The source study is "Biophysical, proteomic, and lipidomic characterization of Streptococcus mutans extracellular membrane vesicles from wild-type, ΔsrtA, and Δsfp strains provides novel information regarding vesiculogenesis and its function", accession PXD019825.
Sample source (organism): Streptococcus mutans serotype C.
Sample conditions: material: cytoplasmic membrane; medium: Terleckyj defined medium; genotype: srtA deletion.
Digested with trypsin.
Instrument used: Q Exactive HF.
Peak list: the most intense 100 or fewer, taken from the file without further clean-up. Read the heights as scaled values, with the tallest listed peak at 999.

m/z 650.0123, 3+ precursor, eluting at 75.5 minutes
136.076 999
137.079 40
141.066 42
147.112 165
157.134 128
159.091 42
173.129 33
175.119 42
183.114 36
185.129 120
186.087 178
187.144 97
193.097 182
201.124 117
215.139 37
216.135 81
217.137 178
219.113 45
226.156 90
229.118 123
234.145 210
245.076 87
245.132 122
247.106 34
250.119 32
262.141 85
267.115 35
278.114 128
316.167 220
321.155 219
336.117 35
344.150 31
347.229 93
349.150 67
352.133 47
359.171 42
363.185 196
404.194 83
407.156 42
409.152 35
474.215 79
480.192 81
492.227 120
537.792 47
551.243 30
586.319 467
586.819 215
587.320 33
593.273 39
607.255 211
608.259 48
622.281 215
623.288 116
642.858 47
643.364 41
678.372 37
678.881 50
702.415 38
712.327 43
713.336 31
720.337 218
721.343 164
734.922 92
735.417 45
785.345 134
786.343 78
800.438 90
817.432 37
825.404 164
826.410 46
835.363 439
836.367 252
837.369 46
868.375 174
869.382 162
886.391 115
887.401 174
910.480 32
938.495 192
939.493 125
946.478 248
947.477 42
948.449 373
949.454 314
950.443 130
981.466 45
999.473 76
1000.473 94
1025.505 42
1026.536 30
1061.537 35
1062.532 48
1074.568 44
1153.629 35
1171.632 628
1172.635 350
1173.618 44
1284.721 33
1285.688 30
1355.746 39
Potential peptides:
#1 AGGYMIALPKEDQNLLSK (0.99)
PTMs: none
Molecular formula: C86H142N22O27S
Bonds covered: 14 of 17
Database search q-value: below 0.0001
From protein: ATP-dependent zinc metalloprotease FtsH (ftsH, A0AAX1K1F0)
Species: Streptococcus mutans
Peak identities: 147.112 (y1); 234.145 (y2); 347.229 (y3); 702.415 (y6); 817.432 (y7); 946.478 (y8); 1074.568 (y9); 537.792 (y9++); 1171.632 (y10); 586.319 (y10++); 1284.721 (y11); 642.858 (y11++); 1355.746 (y12); 678.372 (y12++); 734.922 (y13++); 800.438 (y14++); 910.480 (y16++); 186.087 (b3); 349.150 (b4); 480.192 (b5); 593.273 (b6); 216.135 (y2-H2O); 1153.629 (y10-H2O); 321.155 (a4); 278.114 (internal GGY); 316.167 (internal MIA); 352.133 (internal GYM); 409.152 (internal GGYM); 712.327 (internal PKEDQN); 136.076 (immonium Y); 137.079 (immonium Y 13C); 586.819 (y10++ 13C); 587.320 (y10++ 13C2); 643.364 (y11++ 13C); 713.336 (internal PKEDQN 13C); 735.417 (y13++ 13C); 947.477 (y8 13C); 1172.635 (y10 13C)
Probable second peptide in the scan: SKGDYAYTILDLDETDK, charge 3, m/z 649.65; its peaks: 262.141 (y2); 363.185 (y3); 492.227 (y4); 551.243 (b5); 607.255 (y5); 622.281 (b6); 720.337 (y6); 785.345 (b7); 835.363 (y7); 886.391 (b8); 948.449 (y8); 999.473 (b9); 1061.537 (y9)